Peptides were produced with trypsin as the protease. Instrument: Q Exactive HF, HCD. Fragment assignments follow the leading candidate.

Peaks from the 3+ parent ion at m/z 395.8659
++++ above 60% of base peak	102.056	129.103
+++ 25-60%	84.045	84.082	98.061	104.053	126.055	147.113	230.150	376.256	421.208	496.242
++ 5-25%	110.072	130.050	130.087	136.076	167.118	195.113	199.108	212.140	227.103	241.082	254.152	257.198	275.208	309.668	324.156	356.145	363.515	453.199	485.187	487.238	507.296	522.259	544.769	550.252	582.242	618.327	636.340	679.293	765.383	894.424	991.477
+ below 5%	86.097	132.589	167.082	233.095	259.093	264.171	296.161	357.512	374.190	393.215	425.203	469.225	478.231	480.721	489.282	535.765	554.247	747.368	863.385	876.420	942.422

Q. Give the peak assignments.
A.
147.113	y1+
275.208	y2+
376.256	y3+
507.296	y4+
254.152	y4++
636.340	y5+
765.383	y6+
894.424	y7+
991.477	y8+
496.242	y8++
544.769	y9++
363.515	y9+++
195.113	b2+
421.208	b4+
550.252	b5+
679.293	b6+
129.103	y1-H2O+
130.087	y1-NH3+
257.198	y2-H2O+
489.282	y4-H2O+
618.327	y5-H2O+
309.668	y5-H2O++
747.368	y6-H2O+
374.190	y6-H2O++
876.420	y7-H2O+
487.238	y8-H2O++
535.765	y9-H2O++
167.118	a2+
264.171	a3+
393.215	a4+
522.259	a5+
199.108	internal PE-CO
212.140	internal TK-H2O
227.103	internal PE
230.150	internal TK
233.095	internal MT
241.082	internal EE-H2O
259.093	internal EE
324.156	internal PPE
356.145	internal PEE
453.199	internal PPEE
485.187	internal PEEE
582.242	internal PPEEE
84.045	immonium E-H2O
84.082	immonium K-NH3
102.056	immonium E
104.053	immonium M

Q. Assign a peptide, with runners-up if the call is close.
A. PPPEEEMTKK - 0.99